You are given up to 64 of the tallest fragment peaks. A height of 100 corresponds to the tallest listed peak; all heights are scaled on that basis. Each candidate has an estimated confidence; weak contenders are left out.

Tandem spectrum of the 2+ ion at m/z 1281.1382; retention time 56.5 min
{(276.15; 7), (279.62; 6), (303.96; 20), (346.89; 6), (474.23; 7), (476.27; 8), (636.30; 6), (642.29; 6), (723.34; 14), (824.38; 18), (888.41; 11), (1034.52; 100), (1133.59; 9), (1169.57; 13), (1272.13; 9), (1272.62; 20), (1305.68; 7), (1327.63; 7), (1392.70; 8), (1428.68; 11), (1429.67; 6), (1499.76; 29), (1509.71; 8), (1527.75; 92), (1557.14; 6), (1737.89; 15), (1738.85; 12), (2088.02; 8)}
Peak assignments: 276.15 y2, 474.23 b4, 476.27 y4, 636.30 y5, 723.34 y6, 824.38 y7, 1034.52 y9, 1133.59 y10, 1169.57 b10, 1272.13 precursor-H2O++, 1272.62 precursor-NH3++, 1305.68 y12, 1327.63 b12, 1392.70 y13, 1428.68 b13, 1499.76 a14, 1527.75 b14, 1737.89 b16, 2088.02 y19
Call: ETSRPNWAQVSATVPITSC[Carbamidomethyl]TVEK
How sure: 0.99
Elemental formula: C109H177N31O38S
Theoretical neutral mass: 2560.2592 Da
Explained intensity: 83%
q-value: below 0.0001
Protein: Titin (Ttn, A2ASS6)
Protein's organism: Mus musculus
Neutral mass: 2560.262 Da

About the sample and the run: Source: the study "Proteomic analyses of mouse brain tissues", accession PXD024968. Sample origin: Mus musculus. Digestion: trypsin. Fragmentation by HCD; spectra measured on Q Exactive HF.